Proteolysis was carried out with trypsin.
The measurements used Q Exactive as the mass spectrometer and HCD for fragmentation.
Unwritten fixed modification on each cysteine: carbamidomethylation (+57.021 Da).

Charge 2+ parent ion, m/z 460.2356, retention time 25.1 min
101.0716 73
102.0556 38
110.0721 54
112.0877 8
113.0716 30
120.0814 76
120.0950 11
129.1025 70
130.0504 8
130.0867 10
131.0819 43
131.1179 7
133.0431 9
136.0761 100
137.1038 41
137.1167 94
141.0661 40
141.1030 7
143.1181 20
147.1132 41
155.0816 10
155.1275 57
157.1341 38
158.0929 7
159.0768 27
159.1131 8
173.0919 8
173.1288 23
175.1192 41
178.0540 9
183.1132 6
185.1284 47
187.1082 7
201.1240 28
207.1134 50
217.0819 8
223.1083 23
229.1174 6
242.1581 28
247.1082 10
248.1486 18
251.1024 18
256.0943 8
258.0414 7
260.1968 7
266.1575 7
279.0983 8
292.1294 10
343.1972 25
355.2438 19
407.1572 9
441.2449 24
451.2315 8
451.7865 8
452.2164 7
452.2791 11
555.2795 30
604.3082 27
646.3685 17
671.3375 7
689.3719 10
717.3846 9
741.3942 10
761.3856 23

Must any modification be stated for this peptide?
Yes, list a heavy SILAC label on K8.

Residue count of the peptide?
Residues: 8.

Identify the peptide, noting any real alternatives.
GTDYQLSK(+8) (very strong, 99%)

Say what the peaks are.
101.07 Q immonium | 131.08 a2 | 136.08 Y immonium | 137.12 y1-H2O | 141.07 b2-H2O | 155.13 y1 | 159.08 b2 | 242.16 y2 | 256.09 b3-H2O | 355.24 y3 | 407.16 internal-DYQ | 451.23 prec-H2O++ | 646.37 y5 | 761.39 y6

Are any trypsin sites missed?
No missed sites.

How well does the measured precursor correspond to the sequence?
Theoretical m/z = 460.2342, thus error = +3.1 ppm.

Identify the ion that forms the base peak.
m/z 136.0761 is due to Y immonium, that is, the immonium ion of tyrosine.